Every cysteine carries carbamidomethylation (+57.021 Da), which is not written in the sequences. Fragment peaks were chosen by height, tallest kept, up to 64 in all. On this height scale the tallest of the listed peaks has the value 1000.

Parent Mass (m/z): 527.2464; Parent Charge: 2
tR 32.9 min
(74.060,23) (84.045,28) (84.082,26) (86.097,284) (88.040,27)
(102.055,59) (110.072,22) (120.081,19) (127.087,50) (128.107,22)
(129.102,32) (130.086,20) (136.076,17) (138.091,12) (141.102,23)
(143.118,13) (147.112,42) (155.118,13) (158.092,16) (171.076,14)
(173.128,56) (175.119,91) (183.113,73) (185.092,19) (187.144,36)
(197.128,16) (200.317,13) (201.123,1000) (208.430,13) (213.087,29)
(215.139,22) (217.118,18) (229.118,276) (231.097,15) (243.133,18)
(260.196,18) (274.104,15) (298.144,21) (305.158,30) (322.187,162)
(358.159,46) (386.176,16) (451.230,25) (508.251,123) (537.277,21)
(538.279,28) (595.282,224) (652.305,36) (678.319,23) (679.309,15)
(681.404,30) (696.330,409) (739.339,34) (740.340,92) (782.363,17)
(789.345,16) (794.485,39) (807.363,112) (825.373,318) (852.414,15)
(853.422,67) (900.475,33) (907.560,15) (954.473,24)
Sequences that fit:
* DLETSGEFR - 99%
Mods: none | Calculated mass: 1052.4775 Da | Intensity explained: 77% | Bonds covered: 7 of 8 | Protein match: Uncharacterized protein (RAM_41015, A0A9R0P5K5) | Location: 4-12 | Stretches of unproven order: D1-L2
Peaks accounted for: 74.060 = Imm-T, 84.045 = Imm-E-H2O, 86.097 = Imm-L/I, 88.040 = a1, 102.055 = Imm-E, 120.081 = Imm-F, 158.092 = y1-NH3, 175.119 = y1, 201.123 = a2, 213.087 = int. ET-H2O, 215.139 = int. LE-CO, 229.118 = b2, 231.097 = int. ET, 243.133 = int. LE, 274.104 = int. SGE, 298.144 = y5++, 305.158 = y2-NH3, 322.187 = y2, 358.159 = b3, 451.230 = y3, 508.251 = y4, 595.282 = y5, 678.319 = y6-H2O, 679.309 = y6-NH3, 696.330 = y6, 807.363 = y7-H2O, 825.373 = y7
Further peaks fit a co-eluting peptide: VTLSDYAQR [z=2] - 537.277 = y4, 652.305 = y5, 739.339 = y6, 852.414 = y7

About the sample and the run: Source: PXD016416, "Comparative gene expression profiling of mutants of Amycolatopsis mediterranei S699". Source organism: Amycolatopsis mediterranei S699. Cells lysed in SDS/DTT buffer with heat-freeze cycles and bead beating, acetone/TCA precipitation, trypsin digestion (in-solution or in-gel), nanoLC C18 reversed-phase with data-dependent MS/MS on an Orbitrap. Recorded for this sample: material: cells. Cleavage enzyme: trypsin. Source instrument: Q Exactive.